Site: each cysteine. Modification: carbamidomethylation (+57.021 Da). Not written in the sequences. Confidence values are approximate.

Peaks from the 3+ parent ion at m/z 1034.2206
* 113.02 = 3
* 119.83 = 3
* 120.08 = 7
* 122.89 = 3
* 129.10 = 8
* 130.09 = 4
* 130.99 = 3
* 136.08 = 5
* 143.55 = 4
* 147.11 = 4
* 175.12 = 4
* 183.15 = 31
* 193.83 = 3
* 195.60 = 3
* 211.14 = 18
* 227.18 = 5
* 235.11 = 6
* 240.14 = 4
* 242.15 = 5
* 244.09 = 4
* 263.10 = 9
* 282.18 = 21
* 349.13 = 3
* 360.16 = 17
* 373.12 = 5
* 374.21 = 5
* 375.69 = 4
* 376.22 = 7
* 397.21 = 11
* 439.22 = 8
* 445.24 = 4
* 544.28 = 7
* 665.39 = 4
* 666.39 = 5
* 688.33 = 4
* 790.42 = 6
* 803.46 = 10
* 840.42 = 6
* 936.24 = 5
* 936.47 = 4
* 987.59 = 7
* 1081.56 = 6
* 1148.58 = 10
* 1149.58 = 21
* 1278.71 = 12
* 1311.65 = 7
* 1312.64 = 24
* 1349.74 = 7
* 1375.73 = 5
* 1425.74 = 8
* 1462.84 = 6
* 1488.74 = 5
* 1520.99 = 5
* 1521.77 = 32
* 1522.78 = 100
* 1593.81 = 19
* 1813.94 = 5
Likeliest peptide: no reliable match
Measured neutral mass: 3099.640 Da

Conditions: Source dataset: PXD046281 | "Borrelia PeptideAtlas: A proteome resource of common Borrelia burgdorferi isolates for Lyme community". Species of origin: Borreliella burgdorferi. Sample conditions: run type: fraction series; strain: B31-5A4; extract: total proteome, high pH reversed-phase fractionation; fraction: fraction 2.